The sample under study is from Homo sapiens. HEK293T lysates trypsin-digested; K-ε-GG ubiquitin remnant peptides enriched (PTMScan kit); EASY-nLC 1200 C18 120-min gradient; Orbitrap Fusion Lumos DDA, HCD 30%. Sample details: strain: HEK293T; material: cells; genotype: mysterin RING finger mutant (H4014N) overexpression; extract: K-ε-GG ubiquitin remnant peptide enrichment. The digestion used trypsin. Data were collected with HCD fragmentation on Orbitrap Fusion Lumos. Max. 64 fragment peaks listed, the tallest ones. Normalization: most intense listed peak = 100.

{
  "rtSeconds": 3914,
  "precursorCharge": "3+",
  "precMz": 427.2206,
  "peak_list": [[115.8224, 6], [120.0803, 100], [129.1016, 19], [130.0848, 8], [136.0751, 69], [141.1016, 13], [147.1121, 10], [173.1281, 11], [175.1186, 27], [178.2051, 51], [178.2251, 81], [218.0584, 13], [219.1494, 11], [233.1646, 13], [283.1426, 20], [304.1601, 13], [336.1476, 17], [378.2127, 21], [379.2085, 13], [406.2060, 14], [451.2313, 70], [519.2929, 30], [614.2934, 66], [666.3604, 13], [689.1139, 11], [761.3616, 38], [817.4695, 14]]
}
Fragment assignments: 120.0803 = imm F; 451.2313 = y3+; 136.0751 = imm Y; 614.2934 = y4+; 761.3616 = y5+; 519.2929 = b3+; 175.1186 = y1+; 378.2127 = a2+; 406.2060 = b2+; 666.3604 = b4+; 304.1601 = y2+
Best candidate: K(+114.04)YLFYFER [0.99]
Modified residues: a diglycine remnant of ubiquitin on K1
Formula: C63H86N14O15
Intensity explained: 60%
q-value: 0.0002
Protein: E3 ubiquitin-protein ligase ARIH2 (ARIH2, O95376)
Residues: 364-371
Observed mass: 1278.640 Da